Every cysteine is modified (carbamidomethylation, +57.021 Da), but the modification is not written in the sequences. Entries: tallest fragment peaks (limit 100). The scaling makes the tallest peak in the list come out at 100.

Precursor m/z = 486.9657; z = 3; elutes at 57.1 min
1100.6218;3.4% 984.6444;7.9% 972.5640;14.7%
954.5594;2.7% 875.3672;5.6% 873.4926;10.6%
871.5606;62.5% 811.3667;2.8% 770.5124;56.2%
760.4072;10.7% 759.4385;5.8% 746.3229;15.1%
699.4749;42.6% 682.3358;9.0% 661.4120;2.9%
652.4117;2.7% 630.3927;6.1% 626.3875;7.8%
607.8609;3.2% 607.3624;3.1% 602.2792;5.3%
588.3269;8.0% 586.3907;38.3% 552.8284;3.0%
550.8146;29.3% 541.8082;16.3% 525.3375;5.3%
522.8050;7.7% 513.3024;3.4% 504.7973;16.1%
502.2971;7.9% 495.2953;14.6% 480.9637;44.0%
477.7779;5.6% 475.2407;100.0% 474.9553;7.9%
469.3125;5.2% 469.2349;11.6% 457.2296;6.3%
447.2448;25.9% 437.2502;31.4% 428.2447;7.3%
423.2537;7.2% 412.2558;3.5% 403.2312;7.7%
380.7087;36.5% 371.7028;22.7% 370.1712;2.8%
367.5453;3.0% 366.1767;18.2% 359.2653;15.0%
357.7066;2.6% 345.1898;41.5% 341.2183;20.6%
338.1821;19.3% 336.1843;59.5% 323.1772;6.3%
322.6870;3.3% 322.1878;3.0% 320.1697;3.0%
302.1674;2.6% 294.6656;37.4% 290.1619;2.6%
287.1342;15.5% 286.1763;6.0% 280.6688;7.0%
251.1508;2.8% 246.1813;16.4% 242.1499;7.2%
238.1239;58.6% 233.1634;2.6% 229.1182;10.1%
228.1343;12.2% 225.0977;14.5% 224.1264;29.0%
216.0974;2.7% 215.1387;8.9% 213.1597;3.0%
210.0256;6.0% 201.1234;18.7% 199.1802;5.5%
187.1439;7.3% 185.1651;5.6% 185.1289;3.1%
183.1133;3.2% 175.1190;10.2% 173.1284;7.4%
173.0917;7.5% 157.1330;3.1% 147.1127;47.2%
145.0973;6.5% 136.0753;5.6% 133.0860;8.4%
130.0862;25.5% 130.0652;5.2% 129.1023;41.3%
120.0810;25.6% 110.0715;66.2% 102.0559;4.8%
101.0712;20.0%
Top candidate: HSLHLTALVQLVK
Reliability: very strong, 99%
Elemental formula: C67H115N19O17; Theoretical neutral mass: 1457.8718 Da; Mass error: +2.4 ppm; Matched intensity: 78%; Bond coverage: 12 of 12; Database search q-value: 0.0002; Organism: Homo sapiens; Order not shown by the fragments: none
Peaks accounted for:
immonium Q: 101.07
immonium H: 110.07
y1-H2O: 129.10
y1-NH3: 130.09
int TA-CO: 145.10
y1: 147.11
int AL-CO: 157.13
int TA: 173.09
int SL-CO: 173.13
int SL-H2O: 183.11
int AL: 185.13
int LV-CO: 185.17
int LT-CO: 187.14
int SL: 201.12
int LV: 213.16
int LT: 215.14
b2: 225.10
int VQ: 228.13
b4-H2O²⁺: 229.12
b4²⁺: 238.12
int QL: 242.15
y2: 246.18
int LH: 251.15
int LTA: 286.18
b5²⁺: 294.67
b3-H2O: 320.17
b6-H2O²⁺: 336.18
b3: 338.18
int LVQ: 341.22
b6²⁺: 345.19
y3: 359.27
b7-H2O²⁺: 371.70
b7²⁺: 380.71
int ALVQ: 412.26
b8-H2O²⁺: 428.24
b8²⁺: 437.25
a4: 447.24
b4-H2O: 457.23
y4-H2O: 469.31
b4: 475.24
b9-H2O²⁺: 477.78
precursor-H2O³⁺: 480.96
b10-H2O²⁺: 541.81
b10²⁺: 550.81
y5: 586.39
b5: 588.33
y12-H2O²⁺: 652.41
y12²⁺: 661.41
y6: 699.47
b7: 760.41
y7: 770.51
y8: 871.56
b8: 873.49
b9-H2O: 954.56
b9: 972.56
y9: 984.64
b10: 1100.62

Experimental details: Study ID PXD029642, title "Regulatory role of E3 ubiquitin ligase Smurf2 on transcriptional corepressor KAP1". Species: Homo sapiens. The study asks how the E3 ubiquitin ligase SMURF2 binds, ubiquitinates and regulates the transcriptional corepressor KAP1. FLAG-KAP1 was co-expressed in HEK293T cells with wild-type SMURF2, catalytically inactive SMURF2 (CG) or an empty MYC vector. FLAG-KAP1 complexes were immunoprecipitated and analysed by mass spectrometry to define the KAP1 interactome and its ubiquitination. Experimental condition: strain: HEK293T; material: cells; genotype: FLAG-KAP1 overexpression. Digestion protease: trypsin. These are HCD spectra acquired on Q Exactive.